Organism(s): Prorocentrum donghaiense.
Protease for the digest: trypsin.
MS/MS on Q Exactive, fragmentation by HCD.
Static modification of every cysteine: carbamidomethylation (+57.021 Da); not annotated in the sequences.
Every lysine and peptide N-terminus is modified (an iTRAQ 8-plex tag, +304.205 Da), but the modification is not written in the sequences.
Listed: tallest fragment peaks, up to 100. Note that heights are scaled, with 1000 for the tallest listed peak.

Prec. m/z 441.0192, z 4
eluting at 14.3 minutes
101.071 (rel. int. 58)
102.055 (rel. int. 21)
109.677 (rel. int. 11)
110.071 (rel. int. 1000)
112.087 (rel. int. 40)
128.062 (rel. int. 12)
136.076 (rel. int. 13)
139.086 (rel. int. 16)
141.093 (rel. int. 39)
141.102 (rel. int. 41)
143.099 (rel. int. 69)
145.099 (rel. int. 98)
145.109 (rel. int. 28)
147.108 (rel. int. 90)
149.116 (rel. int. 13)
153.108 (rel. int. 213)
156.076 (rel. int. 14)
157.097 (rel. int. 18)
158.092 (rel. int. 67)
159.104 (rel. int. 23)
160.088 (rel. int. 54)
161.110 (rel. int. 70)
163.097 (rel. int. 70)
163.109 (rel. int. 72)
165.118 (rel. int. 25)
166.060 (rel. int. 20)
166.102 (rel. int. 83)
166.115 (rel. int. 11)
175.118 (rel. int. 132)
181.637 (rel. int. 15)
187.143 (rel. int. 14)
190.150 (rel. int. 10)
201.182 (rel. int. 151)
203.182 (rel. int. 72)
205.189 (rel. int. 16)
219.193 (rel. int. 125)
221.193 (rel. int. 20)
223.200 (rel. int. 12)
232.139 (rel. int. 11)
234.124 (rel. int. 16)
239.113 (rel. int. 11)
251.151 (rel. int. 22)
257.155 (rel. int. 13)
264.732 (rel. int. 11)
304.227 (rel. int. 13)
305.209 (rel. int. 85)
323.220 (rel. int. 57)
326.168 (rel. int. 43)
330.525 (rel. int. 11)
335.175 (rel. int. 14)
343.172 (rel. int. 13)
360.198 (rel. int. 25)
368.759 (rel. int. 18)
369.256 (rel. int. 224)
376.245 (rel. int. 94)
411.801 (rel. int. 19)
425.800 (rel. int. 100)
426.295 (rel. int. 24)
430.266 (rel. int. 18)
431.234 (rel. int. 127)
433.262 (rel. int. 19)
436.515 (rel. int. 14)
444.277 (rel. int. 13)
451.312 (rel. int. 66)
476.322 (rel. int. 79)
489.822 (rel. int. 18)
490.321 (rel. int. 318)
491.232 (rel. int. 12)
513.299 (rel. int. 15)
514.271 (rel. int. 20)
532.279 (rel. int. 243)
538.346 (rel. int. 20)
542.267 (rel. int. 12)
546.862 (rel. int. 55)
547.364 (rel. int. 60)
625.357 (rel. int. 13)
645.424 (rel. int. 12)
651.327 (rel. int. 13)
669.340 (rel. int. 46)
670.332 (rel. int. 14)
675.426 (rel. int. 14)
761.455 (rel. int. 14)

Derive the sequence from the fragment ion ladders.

The precursor is at m/z 441.0192, its charge is 4+, and its neutral mass is 1760.048 Da.

The y ions, taken from the C-terminus, build up from water plus a proton (19.018):
y1 175.118: +156.100 = R
y2 232.139: +57.021 = G
y3 360.198: +128.059 = Q
y4 431.234: +71.036 = A
y5 532.279: +101.045 = T
y6 669.340: +137.061 = H
End of the y ladder to MH+: 1091.71 = a gap, not read here

Sequence with mass gaps: [1091.71 Da]HTAQGR.

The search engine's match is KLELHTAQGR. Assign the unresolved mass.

- [iTRAQ8plex]-K[iTRAQ8plex]LEL: calculated 1091.716, observed 1091.71
Whole peptide: calculated 1760.052 Da, measured 1760.048.

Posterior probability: 0.99
Annotation:
mz,ion
175.118,y1
232.139,y2
360.198,y3
431.234,y4
532.279,y5
669.340,y6
335.175,y6^2
369.256,b1^2
425.800,b2^2
490.321,b3^2
546.862,b4^2
444.277,b6^3
158.092,y1-NH3
343.172,y3-NH3
514.271,y5-H2O
651.327,y6-H2O
326.168,y6-H2O^2
538.346,b4-NH3^2
436.515,prec-H2O^4
239.113,HT internal
251.151,LH internal
101.071,imm Q
102.055,imm E
110.071,imm H
112.087,imm R-NH3
305.209,tag ion
547.364,b4^2 iso1